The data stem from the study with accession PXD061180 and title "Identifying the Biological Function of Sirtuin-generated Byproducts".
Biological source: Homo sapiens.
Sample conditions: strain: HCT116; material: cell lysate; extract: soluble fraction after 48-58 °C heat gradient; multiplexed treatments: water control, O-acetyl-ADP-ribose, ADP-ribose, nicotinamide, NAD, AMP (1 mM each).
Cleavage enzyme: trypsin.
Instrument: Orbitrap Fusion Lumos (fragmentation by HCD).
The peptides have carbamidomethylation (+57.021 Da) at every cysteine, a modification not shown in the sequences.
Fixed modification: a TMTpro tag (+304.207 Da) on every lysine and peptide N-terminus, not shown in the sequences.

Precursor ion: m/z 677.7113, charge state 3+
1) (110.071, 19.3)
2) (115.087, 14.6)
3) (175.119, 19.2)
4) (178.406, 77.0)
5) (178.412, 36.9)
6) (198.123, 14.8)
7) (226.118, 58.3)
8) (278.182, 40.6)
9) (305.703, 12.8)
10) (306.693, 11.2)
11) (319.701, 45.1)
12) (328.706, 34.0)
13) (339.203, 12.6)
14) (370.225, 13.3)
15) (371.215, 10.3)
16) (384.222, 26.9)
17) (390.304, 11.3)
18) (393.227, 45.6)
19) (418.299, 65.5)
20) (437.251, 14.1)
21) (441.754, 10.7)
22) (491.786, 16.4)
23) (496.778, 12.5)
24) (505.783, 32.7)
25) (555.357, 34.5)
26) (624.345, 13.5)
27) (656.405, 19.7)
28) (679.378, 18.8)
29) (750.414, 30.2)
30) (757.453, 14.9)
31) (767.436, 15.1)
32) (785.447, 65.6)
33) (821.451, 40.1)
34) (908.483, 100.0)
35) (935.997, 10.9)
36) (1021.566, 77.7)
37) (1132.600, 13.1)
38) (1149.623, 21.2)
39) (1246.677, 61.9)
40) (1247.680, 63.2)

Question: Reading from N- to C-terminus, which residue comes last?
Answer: Arginine, R.

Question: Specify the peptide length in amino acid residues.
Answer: 15 residues in total.

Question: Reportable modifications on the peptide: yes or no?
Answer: None to report.

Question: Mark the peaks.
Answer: 110.071 [imm H], 175.119 [y1], 198.123 [PQ-CO internal], 226.118 [PQ internal], 278.182 [b2^2+], 319.701 [b3-H2O^2+], 328.706 [b3^2+], 339.203 [PQL internal], 384.222 [b4-H2O^2+], 390.304 [a1], 393.227 [b4^2+], 418.299 [b1], 437.251 [y3], 441.754 [b5^2+], 496.778 [b6-H2O^2+], 505.783 [b6^2+], 555.357 [b2], 656.405 [b3], 679.378 [y5], 750.414 [y6], 757.453 [a4], 767.436 [b4-H2O], 785.447 [b4], 821.451 [y7], 908.483 [y8], 1021.566 [y9], 1132.600 [y10-NH3], 1149.623 [y10], 1246.677 [y11], 1247.680 [y11 isotope]

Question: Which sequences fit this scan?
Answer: IHTEPQLSAALEYVR (0.99)

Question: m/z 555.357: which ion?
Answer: You are looking at b2 at m/z 555.357, which corresponds to the first 2 residues (IH), charge 1+.

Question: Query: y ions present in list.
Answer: y1, y3, y5, y6, y7, y8, y9, y10 and y11.

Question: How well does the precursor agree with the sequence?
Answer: Against the calculated m/z of 677.7113, the error is 0.0 ppm.

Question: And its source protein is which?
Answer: Glutamine--tRNA ligase (QARS1, P47897), residues 81 to 95.